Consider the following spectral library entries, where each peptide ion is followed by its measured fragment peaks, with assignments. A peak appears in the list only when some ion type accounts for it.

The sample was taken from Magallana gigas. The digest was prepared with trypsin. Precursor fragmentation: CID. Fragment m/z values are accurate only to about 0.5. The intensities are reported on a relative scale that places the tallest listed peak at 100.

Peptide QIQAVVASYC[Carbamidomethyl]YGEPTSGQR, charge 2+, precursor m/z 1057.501
moz=353.28 ab=12 annotation=b3-17
moz=424.27 ab=8 annotation=b4-17
moz=523.22 ab=16 annotation=b5-17
moz=540.41 ab=8 annotation=b5
moz=548.39 ab=7 annotation=y5
moz=622.36 ab=11 annotation=b6-17
moz=639.43 ab=11 annotation=b6
moz=645.36 ab=100 annotation=y6
moz=646.39 ab=18 annotation=y6+i
moz=692.48 ab=4 annotation=b7-18
moz=693.42 ab=9 annotation=b7-17
moz=710.40 ab=9 annotation=b7
moz=774.43 ab=18 annotation=y7
moz=775.48 ab=5 annotation=y7+i
moz=779.49 ab=5 annotation=b8-18
moz=780.54 ab=6 annotation=b8-17
moz=797.55 ab=6 annotation=b8
moz=831.46 ab=53 annotation=y8
moz=832.44 ab=9 annotation=y8+i
moz=942.45 ab=11 annotation=b9-18
moz=960.51 ab=6 annotation=b9
moz=993.41 ab=4 annotation=y18^2
moz=994.44 ab=21 annotation=y9
moz=995.50 ab=8 annotation=y9+i
moz=1048.63 ab=27 annotation=precursor-18^2
moz=1120.63 ab=7 annotation=b10
moz=1154.48 ab=43 annotation=y10
moz=1155.45 ab=18 annotation=y10+i
moz=1265.68 ab=4 annotation=b11-18
moz=1283.70 ab=13 annotation=b11
moz=1284.61 ab=6 annotation=b11+i
moz=1317.62 ab=31 annotation=y11
moz=1318.55 ab=12 annotation=y11+i
moz=1340.63 ab=9 annotation=b12
moz=1404.58 ab=54 annotation=y12
moz=1405.64 ab=22 annotation=y12+i
moz=1451.70 ab=11 annotation=b13-18
moz=1469.67 ab=33 annotation=b13
moz=1470.68 ab=19 annotation=b13+i
moz=1475.66 ab=35 annotation=y13
moz=1476.64 ab=22 annotation=y13+i
moz=1574.69 ab=27 annotation=y14
moz=1575.69 ab=17 annotation=y14+i
moz=1673.84 ab=7 annotation=y15
moz=1674.78 ab=4 annotation=y15+i
moz=1744.84 ab=6 annotation=y16
Assignment confidence: firm, 99%

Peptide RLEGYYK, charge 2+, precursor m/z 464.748
moz=136.06 ab=6 annotation=immonium Y
moz=147.12 ab=18 annotation=y1
moz=292.22 ab=6 annotation=y2-18
moz=310.28 ab=24 annotation=y2 or b5^2
moz=399.33 ab=19 annotation=b3
moz=400.34 ab=6 annotation=b3+i
moz=530.22 ab=17 annotation=y4
moz=531.26 ab=6 annotation=y4+i
moz=591.34 ab=11 annotation=a5
moz=619.32 ab=84 annotation=b5
moz=620.32 ab=27 annotation=b5+i
moz=754.42 ab=18 annotation=y6-18 or a6
moz=765.35 ab=4 annotation=b6-17
moz=782.38 ab=100 annotation=b6
moz=783.39 ab=38 annotation=b6+i
Assignment confidence: firm, 98%

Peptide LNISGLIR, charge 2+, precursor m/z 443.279
moz=175.17 ab=4 annotation=y1
moz=200.15 ab=2 annotation=a2
moz=211.15 ab=7 annotation=b2-17
moz=228.19 ab=62 annotation=b2
moz=288.30 ab=7 annotation=y2
moz=313.33 ab=4 annotation=a3
moz=341.31 ab=30 annotation=b3
moz=383.33 ab=3 annotation=y3-18
moz=401.40 ab=5 annotation=y3
moz=410.37 ab=5 annotation=b4-18
moz=411.33 ab=12 annotation=b4-17
moz=412.38 ab=3 annotation=b4-17+i
moz=428.32 ab=17 annotation=b4
moz=429.33 ab=3 annotation=b4+i
moz=434.21 ab=20 annotation=precursor-18^2
moz=458.38 ab=46 annotation=y4
moz=459.37 ab=9 annotation=y4+i
moz=545.34 ab=100 annotation=y5
moz=546.34 ab=26 annotation=y5+i
moz=581.32 ab=4 annotation=b6-17
moz=582.45 ab=2 annotation=b6-17+i
moz=598.39 ab=3 annotation=b6
moz=658.46 ab=90 annotation=y6
moz=659.42 ab=26 annotation=y6+i
moz=694.43 ab=5 annotation=b7-17
moz=711.47 ab=3 annotation=b7
moz=772.54 ab=8 annotation=y7
moz=773.48 ab=3 annotation=y7+i
Assignment confidence: firm, 99%